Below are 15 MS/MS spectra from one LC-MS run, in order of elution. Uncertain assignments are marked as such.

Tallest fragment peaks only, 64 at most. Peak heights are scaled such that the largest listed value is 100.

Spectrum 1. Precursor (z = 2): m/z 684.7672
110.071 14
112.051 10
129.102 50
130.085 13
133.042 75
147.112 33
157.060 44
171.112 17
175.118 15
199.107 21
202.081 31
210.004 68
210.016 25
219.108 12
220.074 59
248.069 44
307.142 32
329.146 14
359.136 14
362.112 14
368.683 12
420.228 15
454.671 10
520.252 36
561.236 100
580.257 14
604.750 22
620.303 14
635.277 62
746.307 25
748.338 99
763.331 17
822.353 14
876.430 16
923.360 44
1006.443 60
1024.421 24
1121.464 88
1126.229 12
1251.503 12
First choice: unassigned

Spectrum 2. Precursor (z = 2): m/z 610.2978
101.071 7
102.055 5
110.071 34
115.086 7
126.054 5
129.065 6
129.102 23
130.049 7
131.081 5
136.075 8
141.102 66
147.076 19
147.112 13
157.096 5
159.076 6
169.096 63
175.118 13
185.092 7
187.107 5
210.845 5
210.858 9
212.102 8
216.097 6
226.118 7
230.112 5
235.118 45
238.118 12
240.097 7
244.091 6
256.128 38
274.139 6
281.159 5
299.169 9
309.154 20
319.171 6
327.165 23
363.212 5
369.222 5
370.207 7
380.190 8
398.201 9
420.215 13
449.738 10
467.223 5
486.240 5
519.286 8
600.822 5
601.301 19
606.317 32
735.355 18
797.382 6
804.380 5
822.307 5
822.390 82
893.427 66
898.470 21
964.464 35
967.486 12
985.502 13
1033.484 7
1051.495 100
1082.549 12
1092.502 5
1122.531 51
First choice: unassigned

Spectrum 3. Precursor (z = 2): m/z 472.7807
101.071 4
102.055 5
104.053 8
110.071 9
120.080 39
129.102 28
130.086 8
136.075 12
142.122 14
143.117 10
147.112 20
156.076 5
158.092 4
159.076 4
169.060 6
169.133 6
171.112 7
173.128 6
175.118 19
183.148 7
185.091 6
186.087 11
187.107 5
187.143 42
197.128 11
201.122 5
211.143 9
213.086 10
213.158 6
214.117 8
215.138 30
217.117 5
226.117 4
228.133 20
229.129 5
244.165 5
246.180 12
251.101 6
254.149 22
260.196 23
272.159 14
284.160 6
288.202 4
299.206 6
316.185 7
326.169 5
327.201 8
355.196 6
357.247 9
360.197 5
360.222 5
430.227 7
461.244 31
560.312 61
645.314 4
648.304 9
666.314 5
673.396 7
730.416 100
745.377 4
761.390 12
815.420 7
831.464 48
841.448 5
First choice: no reliable match

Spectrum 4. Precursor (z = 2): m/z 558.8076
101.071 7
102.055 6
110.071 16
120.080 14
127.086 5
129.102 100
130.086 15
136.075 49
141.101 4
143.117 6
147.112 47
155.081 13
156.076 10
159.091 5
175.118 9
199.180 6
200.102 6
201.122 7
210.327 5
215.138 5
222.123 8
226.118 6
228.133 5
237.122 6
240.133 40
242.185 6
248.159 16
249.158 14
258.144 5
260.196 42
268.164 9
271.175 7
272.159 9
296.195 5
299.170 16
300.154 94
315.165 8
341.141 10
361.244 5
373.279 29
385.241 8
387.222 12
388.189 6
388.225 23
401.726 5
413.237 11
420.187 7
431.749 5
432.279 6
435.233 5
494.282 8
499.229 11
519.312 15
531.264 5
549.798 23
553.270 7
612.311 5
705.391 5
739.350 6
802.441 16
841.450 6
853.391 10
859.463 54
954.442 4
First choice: EKGPWSALTK
Posterior probability: 99%
Precursor error: +2.8 ppm
Bonds covered: 9 of 9
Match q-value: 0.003
Peak labels:
101.071 7 ?
102.055 6 a1
110.071 16 ?
120.080 14 ?
127.086 5 ?
129.102 100 y1-H2O
130.086 15 y1-NH3
136.075 49 ?
141.101 4 ?
143.117 6 ?
147.112 47 y1
155.081 13 ?
156.076 10 ?
159.091 5 imm. W
175.118 9 ?
199.180 6 ?
200.102 6 ?
201.122 7 ?
210.327 5 ?
215.138 5 ?
222.123 8 ?
226.118 6 ?
228.133 5 ?
237.122 6 ?
240.133 40 b2-H2O
242.185 6 ?
248.159 16 y2
249.158 14 ?
258.144 5 b2
260.196 42 ?
268.164 9 ?
271.175 7 ?
272.159 9 int SAL
296.195 5 ?
299.170 16 ?
300.154 94 ?
315.165 8 b3
341.141 10 ?
361.244 5 y3
373.279 29 ?
385.241 8 ?
387.222 12 ?
388.189 6 ?
388.225 23 ?
401.726 5 y7^2
413.237 11 ?
420.187 7 ?
431.749 5 ?
432.279 6 y4
435.233 5 ?
494.282 8 y9^2
499.229 11 ?
519.312 15 y5
531.264 5 ?
549.798 23 precursor-H2O^2
553.270 7 ?
612.311 5 ?
705.391 5 y6
739.350 6 ?
802.441 16 y7
841.450 6 y8-H2O
853.391 10 ?
859.463 54 y8
954.442 4 ?

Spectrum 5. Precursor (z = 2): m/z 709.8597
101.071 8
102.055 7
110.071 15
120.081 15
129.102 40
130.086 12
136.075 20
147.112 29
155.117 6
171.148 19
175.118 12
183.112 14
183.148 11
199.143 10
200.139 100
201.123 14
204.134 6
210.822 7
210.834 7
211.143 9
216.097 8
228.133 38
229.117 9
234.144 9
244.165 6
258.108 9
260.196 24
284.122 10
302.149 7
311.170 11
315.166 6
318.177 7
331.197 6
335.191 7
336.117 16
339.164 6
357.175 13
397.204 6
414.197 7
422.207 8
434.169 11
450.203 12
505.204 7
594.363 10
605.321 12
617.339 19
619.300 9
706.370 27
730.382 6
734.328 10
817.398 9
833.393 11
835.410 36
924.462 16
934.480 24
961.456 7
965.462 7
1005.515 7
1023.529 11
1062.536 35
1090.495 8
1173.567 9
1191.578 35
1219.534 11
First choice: unassigned

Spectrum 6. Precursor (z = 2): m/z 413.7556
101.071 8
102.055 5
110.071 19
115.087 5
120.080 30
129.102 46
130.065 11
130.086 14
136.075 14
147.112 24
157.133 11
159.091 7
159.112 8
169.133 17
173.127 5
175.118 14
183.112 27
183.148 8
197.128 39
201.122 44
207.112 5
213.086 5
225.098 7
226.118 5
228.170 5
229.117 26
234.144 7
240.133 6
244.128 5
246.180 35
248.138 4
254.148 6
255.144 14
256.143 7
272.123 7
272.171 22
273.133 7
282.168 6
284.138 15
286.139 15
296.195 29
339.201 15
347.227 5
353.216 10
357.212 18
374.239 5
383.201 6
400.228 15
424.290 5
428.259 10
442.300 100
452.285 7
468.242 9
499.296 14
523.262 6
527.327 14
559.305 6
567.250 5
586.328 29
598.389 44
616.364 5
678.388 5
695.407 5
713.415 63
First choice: LDGVPVVK
Posterior probability: 90%
Precursor error: +0.8 ppm
Bonds covered: 6 of 7
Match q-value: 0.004
Peak labels:
101.071 8 ?
102.055 5 ?
110.071 19 ?
115.087 5 ?
120.080 30 ?
129.102 46 y1-H2O
130.065 11 ?
130.086 14 y1-NH3
136.075 14 ?
147.112 24 y1
157.133 11 ?
159.091 7 ?
159.112 8 ?
169.133 17 ?
173.127 5 ?
175.118 14 ?
183.112 27 ?
183.148 8 ?
197.128 39 ?
201.122 44 a2
207.112 5 ?
213.086 5 ?
225.098 7 ?
226.118 5 ?
228.170 5 y2-H2O
229.117 26 b2
234.144 7 ?
240.133 6 ?
244.128 5 ?
246.180 35 y2
248.138 4 ?
254.148 6 int GVP
255.144 14 ?
256.143 7 ?
272.123 7 int DGV
272.171 22 ?
273.133 7 ?
282.168 6 ?
284.138 15 ?
286.139 15 b3
296.195 29 int VPV
339.201 15 ?
347.227 5 ?
353.216 10 int GVPV
357.212 18 y7^2
374.239 5 ?
383.201 6 ?
400.228 15 ?
424.290 5 y4-H2O
428.259 10 ?
442.300 100 y4
452.285 7 ?
468.242 9 ?
499.296 14 ?
523.262 6 ?
527.327 14 ?
559.305 6 ?
567.250 5 ?
586.328 29 ?
598.389 44 y6
616.364 5 ?
678.388 5 ?
695.407 5 y7-H2O
713.415 63 y7

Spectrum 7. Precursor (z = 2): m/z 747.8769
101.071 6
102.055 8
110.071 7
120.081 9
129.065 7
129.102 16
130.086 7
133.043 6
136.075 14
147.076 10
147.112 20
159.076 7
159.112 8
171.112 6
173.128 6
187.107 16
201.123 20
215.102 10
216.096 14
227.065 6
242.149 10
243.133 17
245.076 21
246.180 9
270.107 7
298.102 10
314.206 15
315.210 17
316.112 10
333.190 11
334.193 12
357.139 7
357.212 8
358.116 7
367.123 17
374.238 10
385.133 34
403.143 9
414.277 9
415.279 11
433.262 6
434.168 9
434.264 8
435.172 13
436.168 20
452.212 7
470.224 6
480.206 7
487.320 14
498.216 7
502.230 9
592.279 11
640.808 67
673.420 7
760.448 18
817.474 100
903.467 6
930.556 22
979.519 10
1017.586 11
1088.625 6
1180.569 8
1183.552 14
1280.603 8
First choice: no confident match

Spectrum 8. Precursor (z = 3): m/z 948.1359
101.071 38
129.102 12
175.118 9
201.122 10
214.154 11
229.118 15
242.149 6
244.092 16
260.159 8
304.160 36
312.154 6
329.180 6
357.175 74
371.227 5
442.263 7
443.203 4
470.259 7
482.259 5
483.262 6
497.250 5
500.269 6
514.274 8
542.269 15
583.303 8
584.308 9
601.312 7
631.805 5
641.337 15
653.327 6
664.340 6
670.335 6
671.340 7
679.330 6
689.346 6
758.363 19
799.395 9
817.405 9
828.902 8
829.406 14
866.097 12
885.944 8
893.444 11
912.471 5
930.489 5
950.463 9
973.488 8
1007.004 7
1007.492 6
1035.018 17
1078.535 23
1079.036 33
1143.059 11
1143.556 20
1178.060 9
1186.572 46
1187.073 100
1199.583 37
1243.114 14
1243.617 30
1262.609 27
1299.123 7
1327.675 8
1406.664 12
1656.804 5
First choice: unidentified

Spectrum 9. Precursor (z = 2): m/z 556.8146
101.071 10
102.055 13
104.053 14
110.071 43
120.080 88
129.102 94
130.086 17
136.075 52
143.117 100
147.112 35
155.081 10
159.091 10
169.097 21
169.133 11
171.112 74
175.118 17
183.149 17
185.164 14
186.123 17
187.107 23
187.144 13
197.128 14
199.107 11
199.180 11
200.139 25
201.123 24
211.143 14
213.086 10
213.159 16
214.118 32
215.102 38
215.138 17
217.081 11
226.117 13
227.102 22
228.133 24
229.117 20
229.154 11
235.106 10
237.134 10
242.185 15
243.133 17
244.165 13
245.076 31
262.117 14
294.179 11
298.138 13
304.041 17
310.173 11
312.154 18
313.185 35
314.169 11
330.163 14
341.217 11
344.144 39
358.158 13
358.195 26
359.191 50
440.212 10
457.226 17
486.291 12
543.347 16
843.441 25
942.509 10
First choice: VDVLEVVPDK
Posterior probability: 30%
Close rivals: something else, probability 70%
Peak labels:
101.071 10 ?
102.055 13 imm. E
104.053 14 ?
110.071 43 ?
120.080 88 ?
129.102 94 y1-H2O
130.086 17 y1-NH3
136.075 52 ?
143.117 100 ?
147.112 35 y1
155.081 10 ?
159.091 10 ?
169.097 21 ?
169.133 11 ?
171.112 74 ?
175.118 17 ?
183.149 17 ?
185.164 14 ?
186.123 17 ?
187.107 23 a2
187.144 13 ?
197.128 14 ?
199.107 11 ?
199.180 11 ?
200.139 25 ?
201.123 24 ?
211.143 14 ?
213.086 10 ?
213.159 16 ?
214.118 32 ?
215.102 38 b2
215.138 17 ?
217.081 11 ?
226.117 13 ?
227.102 22 ?
228.133 24 ?
229.117 20 ?
229.154 11 ?
235.106 10 ?
237.134 10 ?
242.185 15 ?
243.133 17 ?
244.165 13 ?
245.076 31 ?
262.117 14 ?
294.179 11 ?
298.138 13 ?
304.041 17 ?
310.173 11 ?
312.154 18 ?
313.185 35 ?
314.169 11 b3
330.163 14 ?
341.217 11 ?
344.144 39 ?
358.158 13 ?
358.195 26 ?
359.191 50 y3
440.212 10 ?
457.226 17 ?
486.291 12 ?
543.347 16 ?
843.441 25 ?
942.509 10 ?

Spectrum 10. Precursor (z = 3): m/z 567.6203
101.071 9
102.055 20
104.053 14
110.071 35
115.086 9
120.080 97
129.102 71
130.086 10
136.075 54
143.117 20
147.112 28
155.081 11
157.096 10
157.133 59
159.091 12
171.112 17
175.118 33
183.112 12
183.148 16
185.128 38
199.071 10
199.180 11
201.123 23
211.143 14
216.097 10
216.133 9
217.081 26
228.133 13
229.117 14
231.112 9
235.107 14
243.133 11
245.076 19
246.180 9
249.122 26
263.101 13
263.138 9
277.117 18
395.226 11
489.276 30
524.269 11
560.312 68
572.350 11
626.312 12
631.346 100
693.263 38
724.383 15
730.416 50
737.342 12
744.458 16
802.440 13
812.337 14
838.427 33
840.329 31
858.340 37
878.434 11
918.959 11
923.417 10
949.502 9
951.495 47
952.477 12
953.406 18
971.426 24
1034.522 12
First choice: EPTHMDFLVAASNLR
Posterior probability: 90%
Precursor error: +2.3 ppm
Bonds covered: 6 of 14
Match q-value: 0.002
Peak labels:
101.071 9 ?
102.055 20 a1
104.053 14 imm. M
110.071 35 imm. H
115.086 9 ?
120.080 97 imm. F
129.102 71 ?
130.086 10 ?
136.075 54 ?
143.117 20 int VA-CO
147.112 28 ?
155.081 11 ?
157.096 10 ?
157.133 59 ?
159.091 12 ?
171.112 17 int VA
175.118 33 y1
183.112 12 ?
183.148 16 ?
185.128 38 ?
199.071 10 ?
199.180 11 ?
201.123 23 ?
211.143 14 ?
216.097 10 ?
216.133 9 ?
217.081 26 ?
228.133 13 int NL
229.117 14 ?
231.112 9 ?
235.107 14 int DF-CO
243.133 11 ?
245.076 19 ?
246.180 9 ?
249.122 26 ?
263.101 13 int DF
263.138 9 ?
277.117 18 ?
395.226 11 ?
489.276 30 y4
524.269 11 ?
560.312 68 y5
572.350 11 ?
626.312 12 ?
631.346 100 y6
693.263 38 b6-H2O
724.383 15 ?
730.416 50 y7
737.342 12 ?
744.458 16 ?
802.440 13 ?
812.337 14 ?
838.427 33 ?
840.329 31 b7-H2O
858.340 37 b7
878.434 11 ?
918.959 11 ?
923.417 10 ?
949.502 9 ?
951.495 47 ?
952.477 12 ?
953.406 18 b8-H2O
971.426 24 b8
1034.522 12 ?

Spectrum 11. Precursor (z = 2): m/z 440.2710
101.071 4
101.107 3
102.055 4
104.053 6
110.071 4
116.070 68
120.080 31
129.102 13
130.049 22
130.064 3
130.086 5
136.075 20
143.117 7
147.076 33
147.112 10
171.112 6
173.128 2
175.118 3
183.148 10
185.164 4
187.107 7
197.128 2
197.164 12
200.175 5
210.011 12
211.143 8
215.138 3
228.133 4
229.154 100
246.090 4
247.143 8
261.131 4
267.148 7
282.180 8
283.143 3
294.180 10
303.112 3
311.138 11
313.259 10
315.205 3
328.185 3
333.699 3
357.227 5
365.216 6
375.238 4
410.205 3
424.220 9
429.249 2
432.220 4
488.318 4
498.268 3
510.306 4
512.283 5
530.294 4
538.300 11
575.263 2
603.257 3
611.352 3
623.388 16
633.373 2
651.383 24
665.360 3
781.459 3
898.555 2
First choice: unknown

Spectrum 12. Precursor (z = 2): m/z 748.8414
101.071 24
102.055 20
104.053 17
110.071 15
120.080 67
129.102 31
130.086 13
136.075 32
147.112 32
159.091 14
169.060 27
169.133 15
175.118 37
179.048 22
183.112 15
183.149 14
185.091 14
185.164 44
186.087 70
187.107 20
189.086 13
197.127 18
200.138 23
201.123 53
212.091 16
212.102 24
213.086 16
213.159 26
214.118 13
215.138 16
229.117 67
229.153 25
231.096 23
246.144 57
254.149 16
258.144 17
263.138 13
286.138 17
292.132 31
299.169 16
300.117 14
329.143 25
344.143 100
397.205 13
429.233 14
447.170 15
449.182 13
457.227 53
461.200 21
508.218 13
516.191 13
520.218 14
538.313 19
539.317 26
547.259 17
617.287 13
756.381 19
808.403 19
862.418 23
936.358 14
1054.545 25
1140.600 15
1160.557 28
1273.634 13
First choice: no reliable match

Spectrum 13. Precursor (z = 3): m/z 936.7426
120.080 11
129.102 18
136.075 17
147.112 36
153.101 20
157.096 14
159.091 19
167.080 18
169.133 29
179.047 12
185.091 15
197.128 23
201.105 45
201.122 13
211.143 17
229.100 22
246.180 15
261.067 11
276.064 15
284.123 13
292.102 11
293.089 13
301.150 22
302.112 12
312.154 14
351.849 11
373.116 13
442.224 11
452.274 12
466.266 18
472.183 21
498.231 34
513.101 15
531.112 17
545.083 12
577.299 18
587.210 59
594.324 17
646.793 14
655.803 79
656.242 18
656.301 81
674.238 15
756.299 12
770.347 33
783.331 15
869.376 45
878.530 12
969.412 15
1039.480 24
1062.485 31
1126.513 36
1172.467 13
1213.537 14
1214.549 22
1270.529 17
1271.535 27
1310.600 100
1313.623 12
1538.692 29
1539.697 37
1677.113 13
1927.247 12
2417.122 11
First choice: WDPVPDC[Carbamidomethyl]VDSVPMPSSGIC[Carbamidomethyl]DQGYVK
Posterior probability: 90%
Precursor error: -6.4 ppm
Bonds covered: 13 of 24
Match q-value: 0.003
Peak labels:
120.080 11 ?
129.102 18 y1-H2O
136.075 17 imm. Y
147.112 36 y1
153.101 20 ?
157.096 14 ?
159.091 19 imm. W
167.080 18 ?
169.133 29 ?
179.047 12 ?
185.091 15 ?
197.128 23 ?
201.105 45 ?
201.122 13 ?
211.143 17 ?
229.100 22 ?
246.180 15 y2
261.067 11 ?
276.064 15 ?
284.123 13 ?
292.102 11 ?
293.089 13 ?
301.150 22 ?
302.112 12 b2
312.154 14 int DPV
351.849 11 ?
373.116 13 int PDC[Carbamidomethyl]
442.224 11 int PSSGI
452.274 12 ?
466.266 18 y4
472.183 21 int VPDC[Carbamidomethyl]
498.231 34 b4
513.101 15 ?
531.112 17 ?
545.083 12 ?
577.299 18 y5-NH3
587.210 59 int PDC[Carbamidomethyl]VD
594.324 17 y5
646.793 14 y12-H2O^2
655.803 79 y12^2
656.242 18 ?
656.301 81 y12^2 13C
674.238 15 int PDC[Carbamidomethyl]VDS
756.299 12 ?
770.347 33 ?
783.331 15 ?
869.376 45 y7
878.530 12 ?
969.412 15 b8
1039.480 24 y9
1062.485 31 ?
1126.513 36 y10
1172.467 13 ?
1213.537 14 y11
1214.549 22 ?
1270.529 17 b11
1271.535 27 ?
1310.600 100 y12
1313.623 12 ?
1538.692 29 y14
1539.697 37 y14 13C
1677.113 13 ?
1927.247 12 ?
2417.122 11 ?

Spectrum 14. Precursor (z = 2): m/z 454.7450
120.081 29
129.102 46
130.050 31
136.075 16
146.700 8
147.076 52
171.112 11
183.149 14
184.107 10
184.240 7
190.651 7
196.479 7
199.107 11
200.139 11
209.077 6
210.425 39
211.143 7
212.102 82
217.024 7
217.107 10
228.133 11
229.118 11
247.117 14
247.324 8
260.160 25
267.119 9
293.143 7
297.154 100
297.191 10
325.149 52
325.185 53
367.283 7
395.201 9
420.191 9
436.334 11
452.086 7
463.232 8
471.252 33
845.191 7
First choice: unassigned

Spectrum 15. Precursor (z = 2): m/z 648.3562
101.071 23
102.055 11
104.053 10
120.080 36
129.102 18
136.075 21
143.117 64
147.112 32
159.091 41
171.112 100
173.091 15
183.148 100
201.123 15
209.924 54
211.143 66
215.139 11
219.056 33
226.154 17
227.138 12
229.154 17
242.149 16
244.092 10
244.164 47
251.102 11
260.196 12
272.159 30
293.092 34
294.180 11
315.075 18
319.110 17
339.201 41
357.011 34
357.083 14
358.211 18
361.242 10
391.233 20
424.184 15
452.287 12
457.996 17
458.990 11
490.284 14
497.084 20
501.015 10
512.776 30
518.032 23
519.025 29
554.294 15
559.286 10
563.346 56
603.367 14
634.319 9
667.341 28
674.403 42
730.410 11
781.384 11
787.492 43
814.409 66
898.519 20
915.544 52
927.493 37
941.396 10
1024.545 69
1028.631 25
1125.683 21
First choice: none found
A peptide near this m/z would explain some peaks: GIPLQIALETLK/2 at m/z 648.40, with y1 147.112, b2 171.112, y2 260.196, y3 361.242, y4 490.284, y6 674.403, y7 787.492, y8 915.544, y9 1028.631, y10 1125.683

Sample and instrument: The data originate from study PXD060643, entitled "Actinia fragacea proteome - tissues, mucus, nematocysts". Taxonomy: Actinia fragacea. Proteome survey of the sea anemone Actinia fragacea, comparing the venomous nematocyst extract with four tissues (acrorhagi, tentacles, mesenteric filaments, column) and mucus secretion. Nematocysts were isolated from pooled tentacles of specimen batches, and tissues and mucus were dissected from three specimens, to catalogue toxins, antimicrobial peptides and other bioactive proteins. Experimental condition: extract: SDT buffer protein extract, trypsin digest. The digestion used trypsin. Data were collected on Q Exactive HF.